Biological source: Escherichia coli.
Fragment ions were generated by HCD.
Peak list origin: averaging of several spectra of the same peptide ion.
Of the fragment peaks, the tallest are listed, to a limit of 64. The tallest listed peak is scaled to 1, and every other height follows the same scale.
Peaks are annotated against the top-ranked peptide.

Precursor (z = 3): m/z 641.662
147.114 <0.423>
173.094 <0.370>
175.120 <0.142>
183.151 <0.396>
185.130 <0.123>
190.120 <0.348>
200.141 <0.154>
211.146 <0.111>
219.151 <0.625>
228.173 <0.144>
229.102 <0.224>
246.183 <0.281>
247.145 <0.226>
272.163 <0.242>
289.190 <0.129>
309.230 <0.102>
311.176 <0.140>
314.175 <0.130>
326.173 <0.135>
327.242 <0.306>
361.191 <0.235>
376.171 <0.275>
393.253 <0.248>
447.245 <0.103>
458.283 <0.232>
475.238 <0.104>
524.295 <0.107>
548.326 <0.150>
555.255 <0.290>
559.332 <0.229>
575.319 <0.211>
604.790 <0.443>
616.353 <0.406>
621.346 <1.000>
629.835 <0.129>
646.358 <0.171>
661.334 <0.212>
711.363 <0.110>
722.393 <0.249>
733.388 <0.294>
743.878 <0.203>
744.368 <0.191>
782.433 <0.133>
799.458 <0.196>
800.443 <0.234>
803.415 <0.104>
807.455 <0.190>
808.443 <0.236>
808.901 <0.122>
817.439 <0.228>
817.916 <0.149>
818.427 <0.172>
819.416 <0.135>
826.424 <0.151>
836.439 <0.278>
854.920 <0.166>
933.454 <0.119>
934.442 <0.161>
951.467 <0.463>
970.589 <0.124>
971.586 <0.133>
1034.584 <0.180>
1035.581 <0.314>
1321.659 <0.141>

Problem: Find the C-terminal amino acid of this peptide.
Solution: Lysine, i.e. K.

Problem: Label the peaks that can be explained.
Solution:
147.114	y1
246.183	y2
393.253	y3
524.295	y4
621.346	y5
311.176	y5++
722.393	y6
836.439	y7
951.467	y8
228.173	b2
327.242	b3
458.283	b4
559.332	b5
616.353	b6
800.443	b8
818.427	y7-H2O
819.416	y7-NH3
933.454	y8-H2O
934.442	y8-NH3
211.146	b2-NH3
309.230	b3-H2O
782.433	b8-H2O
376.171	int PMF
475.238	int PMFV

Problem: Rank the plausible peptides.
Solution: KVVMTGPSK(co2)DNTPMFVK
Certainty: 0.99